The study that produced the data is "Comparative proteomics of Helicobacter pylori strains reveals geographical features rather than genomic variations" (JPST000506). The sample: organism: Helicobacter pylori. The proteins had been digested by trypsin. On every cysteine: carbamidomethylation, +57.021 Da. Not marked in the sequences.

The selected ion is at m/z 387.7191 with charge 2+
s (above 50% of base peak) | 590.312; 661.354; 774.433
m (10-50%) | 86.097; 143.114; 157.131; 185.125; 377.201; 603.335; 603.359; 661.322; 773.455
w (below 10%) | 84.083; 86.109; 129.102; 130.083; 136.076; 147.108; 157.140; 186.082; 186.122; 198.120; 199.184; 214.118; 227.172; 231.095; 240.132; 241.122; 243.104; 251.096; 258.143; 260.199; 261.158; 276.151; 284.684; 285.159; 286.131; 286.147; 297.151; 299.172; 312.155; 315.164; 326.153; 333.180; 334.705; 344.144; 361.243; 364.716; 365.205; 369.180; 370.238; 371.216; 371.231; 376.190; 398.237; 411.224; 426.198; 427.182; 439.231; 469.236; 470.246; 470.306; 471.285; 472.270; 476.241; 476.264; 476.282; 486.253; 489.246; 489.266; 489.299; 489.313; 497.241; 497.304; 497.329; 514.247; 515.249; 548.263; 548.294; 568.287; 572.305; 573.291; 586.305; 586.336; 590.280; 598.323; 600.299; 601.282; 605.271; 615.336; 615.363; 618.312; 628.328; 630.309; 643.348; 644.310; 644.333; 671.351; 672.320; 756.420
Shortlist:
* LANVTEK (almost certain)
PTMs: none; Monoisotopic mass: 773.4283 Da; Error: -6.0 ppm; Intensity explained: 54%; Organism: Helicobacter pylori; Measured neutral mass: 773.424 Da
Labelled peaks: y5 (590.312); y6 (661.354); p (774.433); y3 (377.201); Imm-L/I (86.097); b2 (185.125); a2 (157.131); y2-H2O (258.143); y1-H2O (129.102); y5-NH3 (573.291); y2 (276.151); y4 (476.264); y6-NH3 (644.333); internal NV (214.118); b3 (299.172); internal NV-CO (186.122); b6 (628.328); y5-H2O (572.305); internal NVT (315.164); y1-NH3 (130.083); y6-H2O (643.348); internal TE (231.095); b4 (398.237)